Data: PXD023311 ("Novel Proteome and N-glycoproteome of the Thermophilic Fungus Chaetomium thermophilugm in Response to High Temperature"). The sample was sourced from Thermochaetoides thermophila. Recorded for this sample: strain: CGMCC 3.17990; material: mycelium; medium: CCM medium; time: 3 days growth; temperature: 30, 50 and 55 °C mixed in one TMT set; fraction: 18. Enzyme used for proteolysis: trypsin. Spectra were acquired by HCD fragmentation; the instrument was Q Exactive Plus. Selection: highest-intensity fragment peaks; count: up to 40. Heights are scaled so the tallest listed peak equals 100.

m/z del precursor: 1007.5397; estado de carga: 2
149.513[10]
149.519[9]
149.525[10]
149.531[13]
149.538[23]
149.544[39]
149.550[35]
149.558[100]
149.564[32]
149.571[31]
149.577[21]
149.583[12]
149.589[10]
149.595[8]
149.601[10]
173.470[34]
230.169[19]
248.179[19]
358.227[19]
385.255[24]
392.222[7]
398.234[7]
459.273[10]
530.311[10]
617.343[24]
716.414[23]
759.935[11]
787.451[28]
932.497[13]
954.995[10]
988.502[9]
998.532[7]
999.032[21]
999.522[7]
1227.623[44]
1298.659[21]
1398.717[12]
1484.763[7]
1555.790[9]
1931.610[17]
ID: [TMT6plex]-QTASVAPAAATSSAADIPR, 90%
Calculated mass: 2013.0694 Da; Mass error: -2.2 ppm; Share of listed intensity explained: 35%; Backbone bonds with an ion: 8 of 18; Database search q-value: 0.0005; Protein: Mannose-P-dolichol utilization defect 1 protein homolog (CTHT_0058880, G0SCZ1); Location: 264-282; Organism: Chaetomium thermophilum; Measured neutral mass: 2013.065 Da; Order not fixed by the main ion series: P7-A9, A10-D16, I17-R19
Peak assignments:
149.513[10] = unknown
149.519[9] = unknown
149.525[10] = unknown
149.531[13] = unknown
149.538[23] = unknown
149.544[39] = unknown
149.550[35] = unknown
149.558[100] = unknown
149.564[32] = unknown
149.571[31] = unknown
149.577[21] = unknown
149.583[12] = unknown
149.589[10] = unknown
149.595[8] = unknown
149.601[10] = unknown
173.470[34] = unknown
230.169[19] = intact tag
248.179[19] = unknown
358.227[19] = b1
385.255[24] = y3
392.222[7] = unknown
398.234[7] = unknown
459.273[10] = b2
530.311[10] = b3
617.343[24] = b4
716.414[23] = b5
759.935[11] = unknown
787.451[28] = b6
932.497[13] = unknown
954.995[10] = unknown
988.502[9] = y10
998.532[7] = p-H2O²⁺
999.032[21] = p-NH3²⁺
999.522[7] = unknown
1227.623[44] = y13
1298.659[21] = y14
1398.717[12] = unknown
1484.763[7] = y16
1555.790[9] = y17
1931.610[17] = unknown